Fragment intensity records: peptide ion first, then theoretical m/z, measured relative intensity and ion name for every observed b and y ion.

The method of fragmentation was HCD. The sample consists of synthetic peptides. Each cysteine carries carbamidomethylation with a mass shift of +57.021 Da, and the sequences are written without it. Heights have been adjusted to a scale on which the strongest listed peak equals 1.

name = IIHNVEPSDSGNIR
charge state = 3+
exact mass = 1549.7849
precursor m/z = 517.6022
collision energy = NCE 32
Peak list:
(175.119 0.275)[y1] (353.698 0.157)[b6^2] (364.234 0.259)[b3] (402.224 0.146)[b7^2] (423.209 1.000)[y8^2] (459.267 0.389)[y4] (478.277 0.282)[b4] (546.299 0.662)[y5]
(577.346 0.603)[b5] (632.302 0.289)[b12^2] (661.326 0.784)[y6] (688.844 0.433)[b13^2] (706.388 0.713)[b6] (748.358 0.756)[y7] (845.411 0.724)[y8]

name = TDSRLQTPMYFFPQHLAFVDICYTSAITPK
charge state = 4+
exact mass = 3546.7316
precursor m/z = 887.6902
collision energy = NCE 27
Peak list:
(147.113 0.218)[y1] (217.082 0.094)[b2] (244.166 0.421)[y2] (345.213 0.349)[y3] (529.334 0.170)[y5] (597.285 0.219)[b10^2] (616.366 0.282)[y6] (670.819 0.179)[b11^2]
(701.358 0.125)[b6] (717.414 0.276)[y7] (744.353 0.146)[b12^2] (802.405 0.153)[b7] (880.477 0.395)[y8] (981.980 0.159)[b16^2] (1017.499 0.443)[b17^2] (1030.499 0.261)[b9]
(1040.508 0.542)[y9] (1091.033 0.381)[b18^2] (1140.567 0.188)[b19^2] (1153.592 0.167)[y10] (1198.081 1.000)[b20^2] (1254.623 0.219)[b21^2]

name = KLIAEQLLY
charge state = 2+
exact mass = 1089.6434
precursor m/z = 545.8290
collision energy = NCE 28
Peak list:
(182.081 0.858)[y1] (242.186 0.011)[b2] (295.165 0.291)[y2] (342.208 0.096)[b6^2] (355.270 0.055)[b3] (398.750 0.080)[b7^2] (408.249 0.009)[y3] (426.307 0.023)[b4]
(455.292 0.013)[b8^2] (536.308 0.015)[y4] (683.409 0.372)[b6] (796.493 1.000)[b7] (909.577 0.476)[b8]

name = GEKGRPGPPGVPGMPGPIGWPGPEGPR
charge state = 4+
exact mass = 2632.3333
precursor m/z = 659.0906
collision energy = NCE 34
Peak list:
(175.119 0.043)[y1] (187.071 0.015)[b2] (272.172 0.011)[y2] (278.148 0.051)[y5^2] (315.166 0.005)[b3] (329.193 0.119)[y3] (355.185 0.315)[y7^2] (448.225 0.019)[y8^2]
(458.236 0.014)[y4] (467.249 0.015)[b10^2] (491.254 0.013)[b16^3] (516.783 0.090)[b11^2] (523.605 0.006)[b17^3] (528.289 0.022)[b5] (555.289 0.075)[y5] (561.300 0.006)[b18^3]
(565.309 0.025)[b12^2] (581.804 0.047)[y11^2] (593.820 0.210)[b13^2] (610.315 0.028)[y12^2] (612.310 0.150)[y6] (642.333 0.017)[b20^3] (658.841 0.155)[y13^2] (659.340 0.781)[b14^2]
(682.363 0.010)[b7] (707.867 0.015)[b15^2] (709.363 1.000)[y7] (736.377 0.364)[b16^2] (784.904 0.012)[b17^2] (841.446 0.042)[b18^2] (859.445 0.008)[y26^3] (869.956 0.131)[b19^2]
(895.442 0.076)[y8] (933.490 0.012)[b10] (952.464 0.212)[y9] (962.996 0.027)[b20^2] (1032.558 0.085)[b11] (1065.548 0.027)[y10] (1131.584 0.010)[y23^2] (1162.600 0.018)[y11]
(1186.633 0.020)[b13] (1219.622 0.025)[y12] (1317.673 0.048)[b14]

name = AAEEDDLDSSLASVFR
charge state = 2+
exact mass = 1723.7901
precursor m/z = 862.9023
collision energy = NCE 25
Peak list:
(143.081 0.091)[b2] (175.119 0.188)[y1] (272.124 0.187)[b3] (322.187 0.435)[y2] (401.167 0.078)[b4] (421.256 0.190)[y3] (508.288 0.604)[y4] (516.194 0.078)[b5]
(579.325 0.487)[y5] (631.221 0.178)[b6] (692.409 0.224)[y6] (727.344 0.144)[y13^2] (744.305 0.269)[b7] (779.441 0.305)[y7] (791.865 0.080)[y14^2] (859.332 0.215)[b8]
(866.473 0.566)[y8] (981.500 1.000)[y9] (1094.584 0.318)[y10] (1146.480 0.065)[b11] (1209.611 0.195)[y11] (1217.517 0.137)[b12] (1324.638 0.372)[y12] (1453.681 0.149)[y13]

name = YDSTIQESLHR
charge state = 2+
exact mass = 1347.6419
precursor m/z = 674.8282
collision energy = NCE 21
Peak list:
(175.119 0.201)[y1] (279.098 0.150)[b2] (312.178 0.149)[y2] (366.130 0.071)[b3] (425.262 0.074)[y3] (441.743 0.037)[y7^2] (467.177 0.068)[b4] (492.267 0.146)[y8^2]
(512.294 0.159)[y4] (535.783 1.000)[y9^2] (580.261 0.133)[b5] (593.297 0.216)[y10^2] (641.337 0.296)[y5] (708.320 0.071)[b6] (769.395 0.756)[y6] (837.362 0.046)[b7]
(882.479 0.238)[y7] (924.395 0.048)[b8] (983.527 0.104)[y8] (1037.479 0.036)[b9] (1070.559 0.140)[y9] (1174.537 0.143)[b10] (1185.586 0.029)[y10]

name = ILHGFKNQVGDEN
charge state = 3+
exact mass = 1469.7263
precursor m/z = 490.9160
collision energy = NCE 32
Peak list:
(133.061 1.000)[y1] (227.175 0.085)[b2] (262.103 0.019)[y2] (348.713 0.012)[b6^2] (364.234 0.380)[b3] (405.735 0.035)[b7^2] (421.256 0.065)[b4] (469.764 0.134)[b8^2]
(519.298 0.124)[b9^2] (547.809 0.066)[b10^2] (568.324 0.093)[b5] (605.322 0.347)[b11^2] (669.844 0.054)[b12^2] (696.419 0.035)[b6] (810.462 0.023)[b7] (938.521 0.045)[b8]
(1037.589 0.012)[b9] (1094.611 0.009)[b10] (1209.637 0.010)[b11]